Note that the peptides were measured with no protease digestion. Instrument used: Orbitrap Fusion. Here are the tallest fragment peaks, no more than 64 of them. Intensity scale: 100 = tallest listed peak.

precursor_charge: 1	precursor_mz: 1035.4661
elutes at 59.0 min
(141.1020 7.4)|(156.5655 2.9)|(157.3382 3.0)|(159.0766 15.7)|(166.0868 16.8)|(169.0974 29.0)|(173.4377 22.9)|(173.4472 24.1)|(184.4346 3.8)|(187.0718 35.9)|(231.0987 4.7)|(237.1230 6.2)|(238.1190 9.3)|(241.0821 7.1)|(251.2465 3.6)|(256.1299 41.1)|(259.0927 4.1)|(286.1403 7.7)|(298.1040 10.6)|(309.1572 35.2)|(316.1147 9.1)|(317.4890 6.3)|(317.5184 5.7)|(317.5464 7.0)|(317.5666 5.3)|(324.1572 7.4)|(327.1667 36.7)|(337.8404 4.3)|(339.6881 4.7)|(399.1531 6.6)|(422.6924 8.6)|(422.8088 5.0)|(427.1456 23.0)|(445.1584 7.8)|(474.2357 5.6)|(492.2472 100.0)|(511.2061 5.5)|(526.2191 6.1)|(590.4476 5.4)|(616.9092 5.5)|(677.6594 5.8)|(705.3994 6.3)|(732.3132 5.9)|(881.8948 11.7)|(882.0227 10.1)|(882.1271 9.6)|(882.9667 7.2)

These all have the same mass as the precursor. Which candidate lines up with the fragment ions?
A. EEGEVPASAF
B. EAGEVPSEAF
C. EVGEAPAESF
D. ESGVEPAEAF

A

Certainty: confident
Peak assignments:
* 492.25 = y5+
* 256.13 = int(PAS)
* 327.17 = int(PASA)
* 166.09 = y1+
* 238.12 = int(PAS-H2O)
* 316.11 = b3+
* 445.16 = b4+
* 286.14 = int(GEV)
* 324.16 = y3+
* 237.12 = y2+
* 526.22 = b5-H2O+
* 474.24 = y5-H2O+
* 231.10 = a2+
* 259.09 = b2+